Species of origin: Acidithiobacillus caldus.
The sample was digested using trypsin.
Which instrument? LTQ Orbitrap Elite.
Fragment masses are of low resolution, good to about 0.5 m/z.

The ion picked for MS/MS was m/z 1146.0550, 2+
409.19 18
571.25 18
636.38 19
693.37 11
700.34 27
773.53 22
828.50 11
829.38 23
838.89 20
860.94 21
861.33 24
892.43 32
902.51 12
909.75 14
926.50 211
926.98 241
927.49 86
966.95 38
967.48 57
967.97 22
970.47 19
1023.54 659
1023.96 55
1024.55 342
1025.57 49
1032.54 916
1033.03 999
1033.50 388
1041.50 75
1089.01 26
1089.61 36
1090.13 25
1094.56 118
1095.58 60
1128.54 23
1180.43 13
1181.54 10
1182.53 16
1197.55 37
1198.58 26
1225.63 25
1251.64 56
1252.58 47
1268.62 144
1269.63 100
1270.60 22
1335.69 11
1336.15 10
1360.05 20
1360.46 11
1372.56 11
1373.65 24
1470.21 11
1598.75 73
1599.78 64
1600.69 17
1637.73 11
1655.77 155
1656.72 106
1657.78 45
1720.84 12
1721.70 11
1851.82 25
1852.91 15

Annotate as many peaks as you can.
y6 700.34
y7 +E 829.38
y8 +P 926.50
y9 +P 1023.54
y10 +A 1094.56
y11 +M 1225.63
y14 +PEF 1598.75
y15 +G 1655.77
y17 +PV 1851.82
y19^2 +PD 1032.54
y20^2 +I 1089.01
b6 636.38
b7 +G 693.37
b11 1197.55
b12 +A 1268.62
b16 1720.84
y15-18 1637.73
b8-17 773.53
b12-17 1251.64
y10 13C 1095.58
b11 13C 1198.58
b12-17 13C 1252.58
b12 13C 1269.63
y14 13C 1599.78
y15 13C 1656.72
b16 13C 1721.70
y17 13C 1852.91

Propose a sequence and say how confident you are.
NIPDPVGPEFMAPPEERPADL, probability 99%

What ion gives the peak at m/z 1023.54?
The ion y9 accounts for m/z 1023.54: the last 9 residues (PPEERPADL), charge 1+.